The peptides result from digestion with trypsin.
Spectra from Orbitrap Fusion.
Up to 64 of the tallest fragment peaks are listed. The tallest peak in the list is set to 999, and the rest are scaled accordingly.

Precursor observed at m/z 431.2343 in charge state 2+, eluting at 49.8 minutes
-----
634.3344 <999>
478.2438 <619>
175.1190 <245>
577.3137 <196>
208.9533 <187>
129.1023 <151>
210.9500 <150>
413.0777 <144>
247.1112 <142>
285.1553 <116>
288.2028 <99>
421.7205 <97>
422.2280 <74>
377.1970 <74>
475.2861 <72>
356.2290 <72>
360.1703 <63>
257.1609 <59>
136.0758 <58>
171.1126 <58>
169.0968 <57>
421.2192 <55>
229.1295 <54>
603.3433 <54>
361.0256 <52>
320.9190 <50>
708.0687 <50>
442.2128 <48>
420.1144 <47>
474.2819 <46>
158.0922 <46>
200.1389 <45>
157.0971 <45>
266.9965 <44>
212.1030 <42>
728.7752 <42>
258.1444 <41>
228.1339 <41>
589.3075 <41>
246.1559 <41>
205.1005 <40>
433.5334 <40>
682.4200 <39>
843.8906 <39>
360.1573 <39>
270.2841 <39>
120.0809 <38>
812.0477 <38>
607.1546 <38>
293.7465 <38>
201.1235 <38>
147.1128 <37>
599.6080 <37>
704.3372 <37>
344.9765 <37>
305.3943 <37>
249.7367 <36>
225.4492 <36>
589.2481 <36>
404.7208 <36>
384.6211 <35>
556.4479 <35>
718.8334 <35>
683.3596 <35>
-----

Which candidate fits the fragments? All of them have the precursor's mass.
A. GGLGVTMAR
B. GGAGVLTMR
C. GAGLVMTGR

A, GGLGVTMAR. Totals of matched b and y ions: 8 for A, 1 for B and 1 for C.

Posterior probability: 99%
Peak annotations:
* 634.33 = y6
* 478.24 = y4
* 175.12 = y1
* 577.31 = y5
* 129.10 = GV-CO internal
* 285.16 = b4
* 422.23 = precursor-H2O^2
* 377.20 = y3
* 360.17 = y3-NH3
* 257.16 = a4
* 171.11 = GL internal
* 229.13 = y2-NH3
* 158.09 = y1-NH3
* 200.14 = a3
* 157.10 = GV internal
* 258.14 = GVT internal
* 228.13 = b3
* 246.16 = y2
* 201.12 = VT internal